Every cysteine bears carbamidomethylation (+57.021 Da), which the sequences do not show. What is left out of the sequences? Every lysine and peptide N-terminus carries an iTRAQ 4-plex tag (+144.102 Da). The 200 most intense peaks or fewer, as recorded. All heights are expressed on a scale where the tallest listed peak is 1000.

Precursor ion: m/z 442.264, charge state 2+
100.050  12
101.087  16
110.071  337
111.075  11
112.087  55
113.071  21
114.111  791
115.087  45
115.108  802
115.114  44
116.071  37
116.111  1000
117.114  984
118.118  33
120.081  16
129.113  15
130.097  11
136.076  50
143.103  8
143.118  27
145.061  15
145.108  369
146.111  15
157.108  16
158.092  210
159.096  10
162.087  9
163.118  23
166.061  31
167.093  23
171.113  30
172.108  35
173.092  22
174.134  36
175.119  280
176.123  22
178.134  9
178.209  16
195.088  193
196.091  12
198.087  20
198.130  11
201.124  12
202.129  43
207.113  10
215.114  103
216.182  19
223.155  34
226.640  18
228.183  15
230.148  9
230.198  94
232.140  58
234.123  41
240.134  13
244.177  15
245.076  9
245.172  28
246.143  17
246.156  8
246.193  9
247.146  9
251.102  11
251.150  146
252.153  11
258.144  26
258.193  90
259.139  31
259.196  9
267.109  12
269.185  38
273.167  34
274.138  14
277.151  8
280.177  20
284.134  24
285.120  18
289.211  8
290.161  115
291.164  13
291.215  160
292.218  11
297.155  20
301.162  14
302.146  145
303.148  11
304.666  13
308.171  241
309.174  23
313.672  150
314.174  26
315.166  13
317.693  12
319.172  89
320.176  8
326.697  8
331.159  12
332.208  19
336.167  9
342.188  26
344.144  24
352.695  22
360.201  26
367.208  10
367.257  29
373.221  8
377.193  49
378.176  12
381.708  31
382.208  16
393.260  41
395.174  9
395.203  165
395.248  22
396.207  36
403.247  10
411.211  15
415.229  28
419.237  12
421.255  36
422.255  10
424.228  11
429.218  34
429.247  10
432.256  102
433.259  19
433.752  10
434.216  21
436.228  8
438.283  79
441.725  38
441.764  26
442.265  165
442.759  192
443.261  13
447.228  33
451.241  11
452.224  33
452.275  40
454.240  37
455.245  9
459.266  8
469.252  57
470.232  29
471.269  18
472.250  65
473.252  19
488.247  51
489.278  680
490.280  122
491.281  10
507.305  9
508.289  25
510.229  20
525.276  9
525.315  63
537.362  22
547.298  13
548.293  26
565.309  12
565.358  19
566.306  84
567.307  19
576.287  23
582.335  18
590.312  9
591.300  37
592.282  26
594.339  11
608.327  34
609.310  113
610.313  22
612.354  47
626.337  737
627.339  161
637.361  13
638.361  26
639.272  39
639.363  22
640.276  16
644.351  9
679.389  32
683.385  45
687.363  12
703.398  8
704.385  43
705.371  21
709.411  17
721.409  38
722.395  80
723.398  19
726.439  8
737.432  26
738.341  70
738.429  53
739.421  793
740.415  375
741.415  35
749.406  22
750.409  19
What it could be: {"LHGLSGR": 0.98}
Monoisotopic mass: 882.5157 Da; Intensity explained: 66%; From protein: Protein MENT (Ment, Q569E4); Position in protein: 235-241; Species: Mus musculus; Measured neutral mass: 882.513 Da; Order not shown by the fragments: none
Peak labels:
110.071	imm. H
111.075	imm. H M+1
112.087	imm. R-NH3
114.111	reporter
115.108	reporter
115.114	reporter
116.111	reporter
117.114	reporter
118.118	reporter M+1
129.113	imm. R
143.118	internal GL-CO
145.061	internal SG
145.108	whole tag
146.111	whole tag M+1
157.108	y1-H2O+
158.092	y1-NH3+
159.096	y1-NH3+ M+1
167.093	internal HG-CO
171.113	internal GL
175.119	y1+
176.123	y1+ M+1
195.088	internal HG
196.091	internal HG M+1
201.124	internal LS
215.114	y2-NH3+
230.198	a1+
232.140	y2+
240.134	internal GLS-H2O
258.144	internal GLS
258.193	b1+
259.196	b1+ M+1
301.162	y3-H2O+
302.146	y3-NH3+
303.148	y3-NH3+ M+1
304.666	y6-H2O++
308.171	internal HGL
309.174	internal HGL M+1
313.672	y6++
314.174	y6++ M+1
315.166	internal GLSG
317.693	b5-H2O++
319.172	y3+
320.176	y3+ M+1
326.697	b5++
367.257	a2+
395.203	internal HGLS
395.248	b2+
396.207	internal HGLS M+1
415.229	y4-NH3+
432.256	y4+
433.259	y4+ M+1
433.752	precursor-NH3++
442.265	precursor++
452.275	b3+
471.269	y5-H2O+
472.250	y5-NH3+
473.252	y5-NH3+ M+1
489.278	y5+
490.280	y5+ M+1
491.281	y5+ M+2
537.362	a4+
565.358	b4+
608.327	y6-H2O+
609.310	y6-NH3+
610.313	y6-NH3+ M+1
626.337	y6+
627.339	y6+ M+1
709.411	b6+

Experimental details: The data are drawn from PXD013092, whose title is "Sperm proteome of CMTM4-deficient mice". Sample from Mus musculus. Recorded for this sample: material: sperm; itraq mix: Cmtm4 knockout and wild type. Protease: trypsin. Instrument = Q Exactive.